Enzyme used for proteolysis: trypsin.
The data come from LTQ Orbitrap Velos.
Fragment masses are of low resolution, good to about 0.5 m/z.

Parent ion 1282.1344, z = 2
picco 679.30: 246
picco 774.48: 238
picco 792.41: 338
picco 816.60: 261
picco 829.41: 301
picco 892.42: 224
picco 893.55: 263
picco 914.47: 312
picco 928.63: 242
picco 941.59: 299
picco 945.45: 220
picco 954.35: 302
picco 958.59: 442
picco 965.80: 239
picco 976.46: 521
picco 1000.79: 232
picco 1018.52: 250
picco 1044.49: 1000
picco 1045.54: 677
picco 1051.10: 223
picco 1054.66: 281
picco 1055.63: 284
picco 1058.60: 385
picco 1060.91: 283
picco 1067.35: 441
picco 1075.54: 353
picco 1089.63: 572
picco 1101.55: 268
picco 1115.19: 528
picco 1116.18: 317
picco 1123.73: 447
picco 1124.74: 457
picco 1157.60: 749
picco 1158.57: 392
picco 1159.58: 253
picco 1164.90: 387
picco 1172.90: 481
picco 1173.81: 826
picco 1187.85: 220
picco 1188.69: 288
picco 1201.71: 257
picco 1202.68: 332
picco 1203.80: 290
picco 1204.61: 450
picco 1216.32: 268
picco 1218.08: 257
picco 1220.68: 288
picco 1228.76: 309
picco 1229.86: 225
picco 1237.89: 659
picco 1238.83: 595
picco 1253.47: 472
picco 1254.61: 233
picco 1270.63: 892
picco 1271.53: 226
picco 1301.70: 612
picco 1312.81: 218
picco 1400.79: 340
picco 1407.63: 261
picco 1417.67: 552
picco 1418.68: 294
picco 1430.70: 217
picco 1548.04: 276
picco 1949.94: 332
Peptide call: SEKIDNEEVLIM(ox)SESDILAIVEA [0.99]
Theoretical neutral mass: 2562.2622 Da | Precursor error: -3.1 ppm | Backbone bonds with an ion: 7 of 22 | Precursor neutral mass: 2562.254 Da | Order not shown by the fragments: S1-E7, S13-I20, V21-A23
Identified fragments: 816.60 -> b7; 945.45 -> b8; 1044.49 -> b9; 1045.54 -> b9 M+1; 1123.73 -> b20²⁺; 1157.60 -> b10; 1158.57 -> b10 M+1; 1270.63 -> b11; 1271.53 -> b11 M+1; 1417.67 -> b12; 1418.68 -> b12 M+1